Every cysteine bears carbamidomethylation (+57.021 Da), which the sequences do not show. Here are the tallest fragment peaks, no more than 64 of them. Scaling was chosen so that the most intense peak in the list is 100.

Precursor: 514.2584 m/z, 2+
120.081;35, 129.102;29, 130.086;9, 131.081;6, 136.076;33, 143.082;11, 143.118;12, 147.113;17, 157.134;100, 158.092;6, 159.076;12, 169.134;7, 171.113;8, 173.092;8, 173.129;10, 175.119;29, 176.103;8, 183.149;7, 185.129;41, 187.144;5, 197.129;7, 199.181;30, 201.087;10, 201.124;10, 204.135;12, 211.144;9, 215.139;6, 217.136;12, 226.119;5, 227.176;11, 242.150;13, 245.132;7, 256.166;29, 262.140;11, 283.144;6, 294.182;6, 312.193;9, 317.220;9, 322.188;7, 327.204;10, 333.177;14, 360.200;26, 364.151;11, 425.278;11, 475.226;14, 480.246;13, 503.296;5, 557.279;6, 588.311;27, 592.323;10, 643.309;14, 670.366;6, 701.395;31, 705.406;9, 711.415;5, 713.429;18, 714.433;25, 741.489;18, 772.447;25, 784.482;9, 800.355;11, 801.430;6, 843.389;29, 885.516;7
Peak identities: 147.113 y1 +K | 262.140 y2 +D | 333.177 y3 +A | 480.246 y4 +F | 643.309 y5 +Y | 843.389 y7 +AE | 185.129 b2 +AL | 256.166 b3 +A | 129.102 y1-H2O | 130.086 y1-NH3 | 157.134 a2 | 364.151 AEY internal | 120.081 immonium F | 136.076 immonium Y
Suggested sequence: ALAEYFADK
Chance of being right: 0.99
PTMs: none
Elemental formula: C48H70N10O15
Mass error: +0.0 ppm
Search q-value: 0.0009
Precursor neutral mass: 1026.502 Da
Order not shown by the fragments: A1-L2

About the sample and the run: Proteins were digested with trypsin. Data were collected with HCD fragmentation on Q Exactive HF.